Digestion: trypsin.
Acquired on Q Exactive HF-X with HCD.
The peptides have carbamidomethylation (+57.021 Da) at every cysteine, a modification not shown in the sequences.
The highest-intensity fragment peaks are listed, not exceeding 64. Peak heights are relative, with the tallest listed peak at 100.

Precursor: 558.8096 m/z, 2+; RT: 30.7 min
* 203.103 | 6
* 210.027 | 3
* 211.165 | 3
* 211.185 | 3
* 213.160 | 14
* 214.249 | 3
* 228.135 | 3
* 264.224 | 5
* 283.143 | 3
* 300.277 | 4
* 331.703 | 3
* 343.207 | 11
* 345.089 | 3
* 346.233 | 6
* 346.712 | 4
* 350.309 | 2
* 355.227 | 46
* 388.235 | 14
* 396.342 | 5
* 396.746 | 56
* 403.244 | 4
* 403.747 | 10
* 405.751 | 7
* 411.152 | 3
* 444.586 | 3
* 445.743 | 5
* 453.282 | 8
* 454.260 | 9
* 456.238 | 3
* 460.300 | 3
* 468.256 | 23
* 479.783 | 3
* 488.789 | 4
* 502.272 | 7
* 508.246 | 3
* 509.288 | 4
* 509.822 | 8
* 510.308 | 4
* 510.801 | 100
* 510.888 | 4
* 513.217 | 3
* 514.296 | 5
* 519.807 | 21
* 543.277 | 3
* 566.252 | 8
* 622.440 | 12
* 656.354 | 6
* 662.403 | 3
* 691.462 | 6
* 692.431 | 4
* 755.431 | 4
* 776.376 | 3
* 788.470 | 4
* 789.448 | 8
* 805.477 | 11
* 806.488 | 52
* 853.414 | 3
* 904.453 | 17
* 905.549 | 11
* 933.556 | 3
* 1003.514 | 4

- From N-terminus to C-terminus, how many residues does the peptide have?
  The peptide is 9 residues long.

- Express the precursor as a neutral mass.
  The neutral mass is 1115.605 Da, from (m/z − 1.00728) × 2.

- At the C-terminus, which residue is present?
  K, lysine.

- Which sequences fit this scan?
  IVDS[Phospho]PEK[Label:2H(4)]LK[Label:2H(4)] [0.99]

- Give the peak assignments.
  213.16 b2
264.22 y2
346.23 y6-H3PO4^2
396.34 y3
403.75 y7-H3PO4^2
453.28 y8-H3PO4^2
502.27 y8^2
509.82 p-H3PO4^2
622.44 y5
691.46 y6-H3PO4
755.43 b7-H3PO4
789.45 y6
806.49 y7-H3PO4
853.41 b7
904.45 y7
905.55 y8-H3PO4
1003.51 y8